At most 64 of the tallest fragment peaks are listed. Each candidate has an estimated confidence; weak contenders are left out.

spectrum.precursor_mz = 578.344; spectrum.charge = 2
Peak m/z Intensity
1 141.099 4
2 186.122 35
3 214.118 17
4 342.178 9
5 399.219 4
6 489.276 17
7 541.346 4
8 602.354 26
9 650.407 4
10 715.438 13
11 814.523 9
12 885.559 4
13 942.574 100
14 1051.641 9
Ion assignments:
489.276,y5
602.354,y6
715.438,y7
814.523,y8
885.559,y9
942.574,y10
214.118,b2
342.178,b4
186.122,a2
Suggested sequence: NVGAVLLGDGLK
Reliability: very likely
PTMs: none
Molecular formula: C51H90N14O16
Backbone bonds with an ion: 6 of 11
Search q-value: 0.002
Protein match: ATP synthase subunit alpha, chloroplastic (atpA, P26526)
Protein positions: 71-82
Organism: Chlamydomonas reinhardtii
Measured neutral mass: 1154.673 Da
Termini: one end was not made by the enzyme

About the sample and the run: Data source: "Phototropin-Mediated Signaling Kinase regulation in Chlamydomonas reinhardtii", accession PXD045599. The sample was sourced from Chlamydomonas reinhardtii. Proteins were digested with trypsin. These spectra were measured on TripleTOF 5600.